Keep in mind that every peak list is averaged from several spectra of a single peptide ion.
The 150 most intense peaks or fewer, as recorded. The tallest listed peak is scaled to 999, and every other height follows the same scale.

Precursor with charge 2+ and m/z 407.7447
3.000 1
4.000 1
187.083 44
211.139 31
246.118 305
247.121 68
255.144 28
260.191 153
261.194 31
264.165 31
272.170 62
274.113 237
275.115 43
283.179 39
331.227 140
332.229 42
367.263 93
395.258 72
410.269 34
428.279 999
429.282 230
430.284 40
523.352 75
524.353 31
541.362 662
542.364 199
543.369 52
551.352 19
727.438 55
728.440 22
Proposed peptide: SWIPAIK
Confidence in the match: near certain, 99%
Share of listed intensity explained: 89% | Cleavages seen: 5 of 6
What each peak is:
260.191,y2
331.227,y3
428.279,y4
541.362,y5
727.438,y6
274.113,b2
410.269,y4-H2O
246.118,a2
211.139,int(IP)
395.258,int(IPAI)
247.121,a2 isotope
261.194,y2 isotope
275.115,b2 isotope
332.229,y3 isotope
429.282,y4 isotope
430.284,y4 2nd isotope
542.364,y5 isotope
543.369,y5 2nd isotope
728.440,y6 isotope

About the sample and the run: Derived from Zea mays. Dissociation method: CID.